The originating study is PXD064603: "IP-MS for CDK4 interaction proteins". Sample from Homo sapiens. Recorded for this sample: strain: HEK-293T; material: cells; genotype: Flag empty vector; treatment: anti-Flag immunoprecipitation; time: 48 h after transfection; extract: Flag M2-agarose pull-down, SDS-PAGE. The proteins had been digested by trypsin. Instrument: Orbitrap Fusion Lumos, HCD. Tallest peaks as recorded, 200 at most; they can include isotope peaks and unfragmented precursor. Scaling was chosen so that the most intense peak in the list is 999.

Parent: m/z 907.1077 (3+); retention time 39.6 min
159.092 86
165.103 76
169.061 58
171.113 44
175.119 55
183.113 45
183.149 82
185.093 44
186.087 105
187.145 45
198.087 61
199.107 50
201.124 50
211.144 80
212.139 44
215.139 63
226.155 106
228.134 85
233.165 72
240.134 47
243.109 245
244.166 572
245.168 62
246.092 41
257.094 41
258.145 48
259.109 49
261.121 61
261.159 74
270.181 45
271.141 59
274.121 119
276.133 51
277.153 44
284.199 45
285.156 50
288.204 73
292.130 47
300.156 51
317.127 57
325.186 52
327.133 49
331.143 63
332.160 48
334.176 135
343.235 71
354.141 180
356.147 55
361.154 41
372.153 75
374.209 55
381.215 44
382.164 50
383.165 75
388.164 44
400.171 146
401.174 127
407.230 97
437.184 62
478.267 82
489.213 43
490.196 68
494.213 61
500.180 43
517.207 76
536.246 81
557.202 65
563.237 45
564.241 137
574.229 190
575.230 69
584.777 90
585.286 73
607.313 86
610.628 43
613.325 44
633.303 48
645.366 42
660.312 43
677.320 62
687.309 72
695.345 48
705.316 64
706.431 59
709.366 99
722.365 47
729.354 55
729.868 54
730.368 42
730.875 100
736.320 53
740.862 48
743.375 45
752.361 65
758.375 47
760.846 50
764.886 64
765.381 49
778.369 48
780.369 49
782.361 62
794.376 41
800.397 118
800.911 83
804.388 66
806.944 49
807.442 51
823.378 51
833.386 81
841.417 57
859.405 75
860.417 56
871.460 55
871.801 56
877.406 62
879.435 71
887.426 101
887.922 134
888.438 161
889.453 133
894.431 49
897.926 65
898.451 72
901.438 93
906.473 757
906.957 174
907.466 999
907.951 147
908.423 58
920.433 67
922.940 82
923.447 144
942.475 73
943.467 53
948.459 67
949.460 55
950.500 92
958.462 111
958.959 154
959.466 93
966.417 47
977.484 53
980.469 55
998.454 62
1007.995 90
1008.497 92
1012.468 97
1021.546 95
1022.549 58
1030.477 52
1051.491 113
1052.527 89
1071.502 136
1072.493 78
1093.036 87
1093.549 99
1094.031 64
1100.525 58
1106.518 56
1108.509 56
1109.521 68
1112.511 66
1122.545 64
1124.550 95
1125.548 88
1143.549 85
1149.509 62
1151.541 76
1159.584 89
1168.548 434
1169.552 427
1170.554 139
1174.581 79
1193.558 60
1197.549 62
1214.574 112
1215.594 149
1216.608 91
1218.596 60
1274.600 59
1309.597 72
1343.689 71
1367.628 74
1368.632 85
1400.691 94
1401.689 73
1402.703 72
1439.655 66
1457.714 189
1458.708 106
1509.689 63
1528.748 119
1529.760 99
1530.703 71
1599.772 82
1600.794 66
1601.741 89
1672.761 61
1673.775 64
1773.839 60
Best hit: EGGQYGLVAAC[Propionamide]AAGGQGHAMIVEAYPK, 85%
Theoretical neutral mass: 2718.2894 Da; Precursor error: +4.4 ppm; Intensity explained: 31%; Cleavages seen: 17 of 26; Protein's organism: Homo sapiens; Measured neutral mass: 2718.301 Da; Stretches of unproven order: E1-Q4, G6-L7, Q16-H18, M20-V22, P26-K27
Labelled peaks: 169.061 is b2-H2O; 186.087 is int AGG; 226.155 is y2-H2O; 243.109 is int GGQ; 244.166 is y2; 245.168 is y2 13C; 270.181 is int GLV; 284.199 is int LVA; 300.156 is int VEA; 317.127 is int AAC[Propionamide]; 332.160 is int AYP; 334.176 is int YGL; 354.141 is b4-H2O; 372.153 is b4; 388.164 is int AAC[Propionamide]A; 407.230 is y3; 478.267 is y4; 517.207 is b5-H2O; 574.229 is b6-H2O; 575.230 is b6-H2O 13C; 607.313 is y5; 687.309 is b7-H2O; 705.316 is b7; 729.354 is y14 2+; 764.886 is y15 2+; 765.381 is y15 2+ 13C; 800.397 is y16 2+; 804.388 is b8; 887.426 is y17 2+; 887.922 is y17 2+ 13C; 901.438 is prec-NH3 3+; 922.940 is y18 2+; 923.447 is y18 2+ 13C; 950.500 is y8; 958.462 is y19 2+; 958.959 is y19 2+ 13C; 959.466 is y19 2+ 13C2; 998.454 is b21-H2O 2+; 1007.995 is y20 2+; 1008.497 is y20 2+ 13C; 1021.546 is y9; 1022.549 is y9 13C; 1093.036 is y22 2+; 1112.511 is b23-H2O 2+; 1174.581 is y23 2+; 1343.689 is y12; 1400.691 is y13; 1401.689 is y13 13C; 1402.703 is y13 13C2; 1457.714 is y14; 1458.708 is y14 13C; 1528.748 is y15; 1529.760 is y15 13C; 1599.772 is y16; 1773.839 is y17